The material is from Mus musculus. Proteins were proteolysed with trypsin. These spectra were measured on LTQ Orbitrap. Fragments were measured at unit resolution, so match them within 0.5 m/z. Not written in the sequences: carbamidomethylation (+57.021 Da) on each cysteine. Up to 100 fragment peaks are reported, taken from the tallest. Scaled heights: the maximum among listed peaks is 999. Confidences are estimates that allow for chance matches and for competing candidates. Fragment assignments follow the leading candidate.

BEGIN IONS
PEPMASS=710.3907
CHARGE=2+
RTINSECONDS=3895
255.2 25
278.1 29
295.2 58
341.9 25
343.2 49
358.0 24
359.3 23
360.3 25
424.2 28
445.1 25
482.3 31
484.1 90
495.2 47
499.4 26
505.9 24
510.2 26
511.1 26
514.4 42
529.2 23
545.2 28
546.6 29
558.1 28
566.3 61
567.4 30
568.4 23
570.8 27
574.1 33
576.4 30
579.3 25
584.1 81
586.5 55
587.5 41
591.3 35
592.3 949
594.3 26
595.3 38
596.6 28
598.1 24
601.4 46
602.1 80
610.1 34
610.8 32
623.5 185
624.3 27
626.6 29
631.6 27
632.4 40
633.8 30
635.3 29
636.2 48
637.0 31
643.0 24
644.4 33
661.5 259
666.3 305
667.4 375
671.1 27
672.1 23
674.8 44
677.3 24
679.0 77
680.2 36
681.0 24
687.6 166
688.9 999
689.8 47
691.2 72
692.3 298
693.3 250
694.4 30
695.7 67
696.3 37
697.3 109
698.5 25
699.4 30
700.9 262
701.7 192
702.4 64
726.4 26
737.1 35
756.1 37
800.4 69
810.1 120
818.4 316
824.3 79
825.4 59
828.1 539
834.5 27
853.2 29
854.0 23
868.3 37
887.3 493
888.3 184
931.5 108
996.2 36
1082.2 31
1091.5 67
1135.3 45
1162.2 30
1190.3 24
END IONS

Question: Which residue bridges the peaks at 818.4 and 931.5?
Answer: The difference is 113.1, which corresponds to leucine or isoleucine (L/I), residue mass 113.1.

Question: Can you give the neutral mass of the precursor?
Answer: Computed: 1418.767 Da. Method: (m/z − 1.00728) × 2.

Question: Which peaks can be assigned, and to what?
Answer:
* 295.2 = y2
* 424.2 = y3
* 495.2 = y4
* 592.3 = y5
* 818.4 = y7
* 931.5 = y8
* 1091.5 = y9
* 602.1 = b6
* 828.1 = b8
* 278.1 = y2-NH3
* 584.1 = b6-H2O
* 697.3 = b7-H2O
* 698.5 = b7-H2O+i

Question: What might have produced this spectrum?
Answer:
1. AGVTCIILPAENR[Label:13C(6)] (0.99)

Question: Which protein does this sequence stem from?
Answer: Lon protease homolog, mitochondrial (Lonp1, Q8CGK3), residues 894 to 906.

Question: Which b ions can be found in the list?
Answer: b6 and b8.

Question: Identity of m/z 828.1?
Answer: The m/z 828.1 peak is b8, meaning the first 8 residues (AGVTCIIL), charge 1+.